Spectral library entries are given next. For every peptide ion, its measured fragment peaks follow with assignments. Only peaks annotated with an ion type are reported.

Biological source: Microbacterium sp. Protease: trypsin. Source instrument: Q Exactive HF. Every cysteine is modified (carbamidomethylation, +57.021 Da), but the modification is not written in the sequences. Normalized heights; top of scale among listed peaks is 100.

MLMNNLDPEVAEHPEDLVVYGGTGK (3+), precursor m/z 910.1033
(204.134,14) y2, (217.137,100) a2, (227.102,10) internal-PE, (229.093,12) internal-NN, (245.132,62) b2, (246.090,19) internal-MN, (305.183,7) y3, (338.145,4) internal-AEH, (342.132,3) internal-DPE, (342.176,3) internal-NNL
(359.174,5) internal-LMN, (360.133,11) internal-MNN, (362.201,8) y4, (376.172,5) b3, (419.227,23) y5, (441.198,3) internal-DPEV, (473.218,3) internal-LMNN, (554.284,4) internal-PEDLV, (582.287,36) y6, (587.228,12) b5-17
(663.309,23) internal-PEVAEH, (681.354,12) y7, (700.311,4) b6-17, (780.426,3) y8, (835.922,3) y16(2+), (893.506,4) y9, (948.975,27) y18(2+), (1006.486,11) y19(2+), (1137.557,3) y11, (1216.604,8) y12-18
(1234.629,68) y12, (1371.696,16) y13, (1500.724,4) y14, (1571.764,12) y15, (1896.921,3) y18
Confidence in the match: 0.99

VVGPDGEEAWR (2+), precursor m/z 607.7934
(127.087,17) internal-GP-28, (155.081,8) internal-GP, (171.149,85) a2, (175.119,14) y1, (199.144,16) b2, (270.109,13) internal-GPD, (432.231,14) y3, (480.215,11) y8(2+), (508.727,11) y9(2+), (561.275,28) y4
(747.338,47) y6, (862.363,38) y7, (959.417,11) y8, (1016.443,100) y9
Confidence in the match: 0.99

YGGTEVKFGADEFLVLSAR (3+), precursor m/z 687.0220
(175.119,15) y1, (221.091,13) b2, (228.170,10) internal-VK, (333.187,41) y3, (446.275,73) y4, (545.341,100) y5, (658.427,50) y6, (767.909,17) y14-17(2+), (805.499,12) y7, (1177.602,16) y11
(1324.689,33) y12
Confidence in the match: 0.99